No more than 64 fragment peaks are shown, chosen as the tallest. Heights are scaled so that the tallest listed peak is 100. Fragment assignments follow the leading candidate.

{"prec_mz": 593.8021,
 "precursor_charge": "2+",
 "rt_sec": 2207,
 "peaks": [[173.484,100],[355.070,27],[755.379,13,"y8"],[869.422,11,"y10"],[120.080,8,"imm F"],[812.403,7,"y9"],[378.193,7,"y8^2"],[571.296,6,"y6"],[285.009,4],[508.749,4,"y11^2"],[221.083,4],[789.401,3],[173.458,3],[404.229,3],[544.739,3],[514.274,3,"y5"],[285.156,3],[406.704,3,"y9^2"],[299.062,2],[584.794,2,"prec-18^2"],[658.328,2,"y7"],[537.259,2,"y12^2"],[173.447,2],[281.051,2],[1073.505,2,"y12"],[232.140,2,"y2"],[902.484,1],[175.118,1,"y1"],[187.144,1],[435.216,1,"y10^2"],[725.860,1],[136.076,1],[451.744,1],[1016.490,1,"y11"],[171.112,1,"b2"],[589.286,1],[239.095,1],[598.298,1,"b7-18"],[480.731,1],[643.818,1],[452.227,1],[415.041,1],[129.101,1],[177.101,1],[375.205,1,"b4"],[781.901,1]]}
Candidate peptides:
* LGFGGPSGPNAGR (confidence 0.99)
PTMs: none
Calculated monoisotopic mass: 1185.5891 Da
Precursor error: +0.5 ppm
Bond coverage: 10 of 12
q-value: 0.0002
Neutral mass: 1185.590 Da

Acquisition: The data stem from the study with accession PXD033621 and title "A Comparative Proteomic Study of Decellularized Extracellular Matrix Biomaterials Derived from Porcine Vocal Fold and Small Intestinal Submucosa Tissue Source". Sample species: Sus scrofa. Conditions of this sample: material: vocal fold; treatment: native (not decellularized). For digestion, trypsin was used. MS used: Orbitrap Fusion.